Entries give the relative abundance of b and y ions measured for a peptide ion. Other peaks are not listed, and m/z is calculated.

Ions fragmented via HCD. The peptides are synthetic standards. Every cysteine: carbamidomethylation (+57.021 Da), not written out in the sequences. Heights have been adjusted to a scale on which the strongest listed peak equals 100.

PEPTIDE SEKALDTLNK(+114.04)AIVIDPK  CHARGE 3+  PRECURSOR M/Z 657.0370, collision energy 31
147.113	8	y1
217.082	5	b2
244.166	100	y2
345.177	2	b3
359.193	7	y3
416.214	10	b4
472.277	7	y4
499.306	3	y8^2
529.298	12	b5
556.327	4	y9^2
571.345	18	y5
607.822	6	b10^2
643.341	8	b11^2
644.325	11	b6
663.393	2	y11^2
684.429	20	y6
699.883	6	b12^2
720.906	2	y12^2
745.373	8	b7
749.417	5	b13^2
755.466	25	y7
777.448	1	y13^2
812.967	2	y14^2
858.457	8	b8
863.473	3	b15^2
877.015	3	y15^2
972.500	7	b9
997.604	4	y8
1111.647	3	y9
1214.638	1	b10
1285.675	2	b11

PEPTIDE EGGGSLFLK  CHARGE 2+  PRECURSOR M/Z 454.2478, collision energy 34
147.113	100	y1
187.071	4	b2
260.197	75	y2
260.678	3	y4^2
304.194	5	y5^2
332.705	3	y6^2
407.265	84	y3
520.349	43	y4
607.381	38	y5
664.403	30	y6
721.424	29	y7
778.446	16	y8

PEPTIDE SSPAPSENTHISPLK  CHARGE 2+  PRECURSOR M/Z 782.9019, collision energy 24
175.071	1	b2
272.124	5	b3
343.161	14	b4
357.250	4	y3
444.282	7	y4
557.366	2	y5
611.825	49	y11^2
647.344	3	y12^2
695.870	100	y13^2
739.386	4	y14^2
795.472	1	y7
909.515	2	y8
1008.438	1	b10
1121.522	4	b11
1125.590	2	y10
1208.554	3	b12
1222.643	35	y11
1293.680	4	y12
1390.733	2	y13

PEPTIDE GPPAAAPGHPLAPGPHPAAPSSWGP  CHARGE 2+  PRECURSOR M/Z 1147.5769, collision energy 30
155.081	17	b2
252.134	18	b3
323.171	18	b4
394.208	36	b5
465.246	100	b6
562.298	8	b7
619.320	10	b8
630.288	75	y6
701.325	19	y7
756.379	80	b9
832.936	23	b19^2
869.415	50	y9
915.458	68	y19^2
950.976	16	y20^2
966.516	16	b11
1037.553	42	b12
1061.535	16	b23^2
1090.045	36	b24^2
1103.527	9	y11
1257.601	54	y13
1328.638	12	y14
1425.739	30	b16
1538.775	55	y16
1664.866	13	b19
1829.908	20	y19

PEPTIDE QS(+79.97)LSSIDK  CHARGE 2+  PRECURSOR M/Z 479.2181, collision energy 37
147.113	57	y1
262.140	100	y2
375.224	21	y3
462.256	39	y4
549.288	85	y5
662.372	7	y6

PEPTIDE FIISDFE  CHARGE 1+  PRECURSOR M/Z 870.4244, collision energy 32
148.060	4	y1
261.160	100	b2
295.129	37	y2
374.244	11	b3
410.156	6	y3
461.276	5	b4
497.188	14	y4
576.303	6	b5
610.272	8	y5

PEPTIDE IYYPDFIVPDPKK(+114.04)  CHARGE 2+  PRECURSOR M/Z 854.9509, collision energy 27
261.156	9	y1
277.155	68	b2
389.251	3	y2
440.218	10	b3
486.303	100	y3
601.330	4	y4
635.346	23	y10^2
698.383	93	y5
716.877	43	y11^2
797.452	42	y6
799.366	10	b6
910.536	15	y7
912.450	10	b7
1011.519	10	b8
1057.604	11	y8
1172.631	9	y9
1223.598	2	b10
1269.684	80	y10
1432.747	9	y11

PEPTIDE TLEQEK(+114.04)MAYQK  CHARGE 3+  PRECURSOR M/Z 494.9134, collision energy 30
147.113	50	y1
215.139	84	b2
275.171	32	y2
344.182	10	b3
438.235	53	y3
441.729	15	y6^2
472.240	7	b4
509.272	91	y4
601.283	11	b5
634.801	26	y9^2
640.312	100	y5
691.343	12	y10^2
882.450	19	y6
1011.493	31	y7

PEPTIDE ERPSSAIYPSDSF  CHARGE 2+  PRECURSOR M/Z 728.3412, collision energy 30
166.086	12	y1
253.118	14	y2
286.151	4	b2
368.145	2	y3
371.198	2	b7^2
452.730	2	b8^2
455.177	3	y4
552.230	62	y5
557.268	1	b5
628.305	6	b6
715.293	19	y6
741.389	41	b7
904.452	100	b8
1088.537	5	b10
1203.564	13	b11
1290.596	3	b12

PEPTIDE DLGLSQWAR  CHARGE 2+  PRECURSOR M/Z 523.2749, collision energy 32
175.119	16	y1
229.118	31	b2
246.156	7	y2
286.140	35	b3
399.224	2	b4
432.235	19	y3
486.256	2	b5
560.294	22	y4
647.326	74	y5
760.410	17	y6
800.394	8	b7
817.432	100	y7